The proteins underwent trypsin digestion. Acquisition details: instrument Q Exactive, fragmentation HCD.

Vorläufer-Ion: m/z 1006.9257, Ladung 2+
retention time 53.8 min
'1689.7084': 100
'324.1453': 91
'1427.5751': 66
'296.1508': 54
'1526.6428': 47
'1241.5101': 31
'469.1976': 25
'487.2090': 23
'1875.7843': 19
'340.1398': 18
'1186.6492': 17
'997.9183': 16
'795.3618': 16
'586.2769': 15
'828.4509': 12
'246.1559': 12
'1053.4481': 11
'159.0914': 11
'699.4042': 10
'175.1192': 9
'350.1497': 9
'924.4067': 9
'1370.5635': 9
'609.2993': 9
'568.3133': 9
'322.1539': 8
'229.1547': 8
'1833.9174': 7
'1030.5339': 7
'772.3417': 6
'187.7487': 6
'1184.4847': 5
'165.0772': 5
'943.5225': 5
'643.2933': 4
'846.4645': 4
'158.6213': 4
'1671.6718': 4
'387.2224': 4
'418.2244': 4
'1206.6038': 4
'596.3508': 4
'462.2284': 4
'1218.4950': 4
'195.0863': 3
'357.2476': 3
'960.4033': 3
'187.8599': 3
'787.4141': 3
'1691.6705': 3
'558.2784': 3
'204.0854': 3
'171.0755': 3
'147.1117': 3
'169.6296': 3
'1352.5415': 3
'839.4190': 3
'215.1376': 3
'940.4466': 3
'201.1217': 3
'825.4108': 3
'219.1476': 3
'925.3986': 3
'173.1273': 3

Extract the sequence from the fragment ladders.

Precursor m/z 1006.9257, charge 2+, neutral mass 2011.837 Da.

y series, read from the C-terminus, starting from water plus a proton (19.018):
y1 175.1192: +156.1014 = R
y2 246.1559: +71.0367 = A
y4 462.2284: +216.0725 = a gap that may be D + T, or E + S (this step gives no order)
y5 609.2993: +147.0709 = F
y? 795.3618: +186.0625 = a gap that may be W, or A + D, or E + G (this step gives no order)
y? 924.4067: +129.0449 = E
y? 1053.4481: +129.0414 = E
y? 1184.4847: +131.0366 = M
y? 1241.5101: +57.0254 = G
y? 1370.5635: +129.0534 = E
y? 1427.5751: +57.0116 = G
y? 1526.6428: +99.0677 = V
y? 1689.7084: +163.0656 = Y
y? 1875.7843: +186.0759 = W
From the last y ion to the whole peptide (MH+): 137.06 = H

b ions, from the N-terminus, starting at a proton (1.007):
b2 324.1453: +323.1380 = a gap that may be H + W (this step gives no order)
b3 487.2090: +163.0637 = Y
b4 586.2769: +99.0679 = V
b5 643.2933: +57.0164 = G
b6 772.3417: +129.0484 = E
b8 960.4033: +188.0616 = a gap that may be G + M, or S + T (this step gives no order)
b10 1218.4950: +258.0917 = tentatively E + E

Reading, N- to C-terminus: HWYVGEGMEE[186.0625 Da]F[216.0725 Da]AR (unresolved stretches are given as masses).

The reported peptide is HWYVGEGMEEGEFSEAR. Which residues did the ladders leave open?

GE weighs 186.064, for the gap of 186.0625.
SE weighs 216.075, for the gap of 216.0725.
Whole peptide: calculated 2011.837 Da, measured 2011.837.

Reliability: almost certain, 99%
Peak labels: {"immonium W": 159.0914, "y1": 175.1192, "y2": 246.1559, "a2": 296.1508, "internal WY-CO": 322.1539, "b2": 324.1453, "internal WY": 350.1497, "y4": 462.2284, "b3-H2O": 469.1976, "b3": 487.2090, "a4": 558.2784, "b4": 586.2769, "y5": 609.2993, "b5": 643.2933, "b6": 772.3417, "y7": 795.3618, "y8": 924.4067, "b8": 960.4033, "precursor-H2O++": 997.9183, "y9": 1053.4481, "y10": 1184.4847, "b10": 1218.4950, "y11": 1241.5101, "y12-H2O": 1352.5415, "y12": 1370.5635, "y13": 1427.5751, "y14": 1526.6428, "y15": 1689.7084, "y16": 1875.7843}